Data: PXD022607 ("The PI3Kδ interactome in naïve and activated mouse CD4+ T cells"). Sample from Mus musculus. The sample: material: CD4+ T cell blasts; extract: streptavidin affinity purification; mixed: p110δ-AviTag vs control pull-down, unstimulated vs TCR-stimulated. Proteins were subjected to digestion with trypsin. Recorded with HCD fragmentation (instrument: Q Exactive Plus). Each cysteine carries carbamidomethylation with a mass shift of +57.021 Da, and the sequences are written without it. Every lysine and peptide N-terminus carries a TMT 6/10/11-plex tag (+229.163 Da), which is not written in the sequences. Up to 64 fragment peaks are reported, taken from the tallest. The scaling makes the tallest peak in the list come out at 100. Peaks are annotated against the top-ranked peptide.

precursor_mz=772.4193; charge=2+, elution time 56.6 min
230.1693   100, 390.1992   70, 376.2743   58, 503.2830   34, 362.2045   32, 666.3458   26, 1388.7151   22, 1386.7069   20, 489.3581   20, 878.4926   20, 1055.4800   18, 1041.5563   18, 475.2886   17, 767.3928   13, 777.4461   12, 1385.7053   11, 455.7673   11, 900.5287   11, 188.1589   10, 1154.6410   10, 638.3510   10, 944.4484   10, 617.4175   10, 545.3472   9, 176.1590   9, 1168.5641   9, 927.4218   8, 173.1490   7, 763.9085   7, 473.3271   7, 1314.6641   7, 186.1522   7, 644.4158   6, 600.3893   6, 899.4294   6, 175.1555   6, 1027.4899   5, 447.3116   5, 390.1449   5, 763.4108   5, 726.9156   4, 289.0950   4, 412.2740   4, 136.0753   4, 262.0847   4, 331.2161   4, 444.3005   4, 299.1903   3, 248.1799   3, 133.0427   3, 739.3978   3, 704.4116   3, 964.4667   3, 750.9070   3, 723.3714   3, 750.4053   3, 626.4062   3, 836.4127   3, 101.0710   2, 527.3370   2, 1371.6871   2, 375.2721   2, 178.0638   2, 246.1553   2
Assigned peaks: tag ion (230.1693), b1+ (390.1992), y1+ (376.2743), b2+ (503.2830), a1+ (362.2045), b3+ (666.3458), y2+ (489.3581), y5+ (878.4926), b6+ (1055.4800), y6+ (1041.5563), a2+ (475.2886), b4+ (767.3928), y4+ (777.4461), y7+ (1154.6410), a3+ (638.3510), y3+ (617.4175), b7+ (1168.5641), b5+ (927.4218), p-NH3++ (763.9085), y3-NH3+ (600.3893), a5+ (899.4294), a6+ (1027.4899), int. TCQ (390.1449), p-H2O++ (763.4108), int. CQ (289.0950), Imm-Y (136.0753), int. TC (262.0847), Imm-C(cam) (133.0427), a4+ (739.3978), Imm-Q (101.0710)
Interpretation: CLYTCQIK
Confidence: 99%
Next best: nothing close
Chemical formula: C62[13C]8H116N14[15N]2O18S2
Precursor mass error: -4.1 ppm
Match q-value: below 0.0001
Source protein: Transforming growth factor beta regulator 1 (Tbrg1, Q3UB74)
Protein's organism: Mus musculus
Neutral mass: 1542.824 Da